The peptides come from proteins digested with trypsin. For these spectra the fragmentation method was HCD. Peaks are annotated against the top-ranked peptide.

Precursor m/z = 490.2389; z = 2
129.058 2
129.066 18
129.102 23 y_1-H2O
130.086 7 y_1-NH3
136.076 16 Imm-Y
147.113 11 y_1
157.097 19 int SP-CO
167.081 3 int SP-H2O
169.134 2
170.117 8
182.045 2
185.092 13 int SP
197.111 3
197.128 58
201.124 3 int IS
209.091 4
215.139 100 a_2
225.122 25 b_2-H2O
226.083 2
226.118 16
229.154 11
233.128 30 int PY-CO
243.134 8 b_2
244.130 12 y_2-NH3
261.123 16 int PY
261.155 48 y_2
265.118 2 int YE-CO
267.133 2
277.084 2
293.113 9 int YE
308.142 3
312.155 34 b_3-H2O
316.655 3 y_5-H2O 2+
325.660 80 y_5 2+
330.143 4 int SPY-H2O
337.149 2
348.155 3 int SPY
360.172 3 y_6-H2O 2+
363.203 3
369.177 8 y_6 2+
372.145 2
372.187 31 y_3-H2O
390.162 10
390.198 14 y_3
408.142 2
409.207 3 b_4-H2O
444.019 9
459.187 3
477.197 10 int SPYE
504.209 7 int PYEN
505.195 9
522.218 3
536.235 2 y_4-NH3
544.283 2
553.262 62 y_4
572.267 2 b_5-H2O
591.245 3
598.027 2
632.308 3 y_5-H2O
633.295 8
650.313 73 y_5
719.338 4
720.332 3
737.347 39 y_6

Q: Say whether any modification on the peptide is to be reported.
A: None to report.

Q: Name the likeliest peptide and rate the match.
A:
1. EISPYENK (almost certain)

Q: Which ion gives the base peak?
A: At m/z 215.139: a_2, corresponding to the first 2 residues (EI), charge 1+, minus CO.

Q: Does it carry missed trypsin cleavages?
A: None were missed.

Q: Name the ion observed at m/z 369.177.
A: Ion: y_6 2+. m/z: 369.177. Corresponds to the last 6 residues (SPYENK), charge 2+.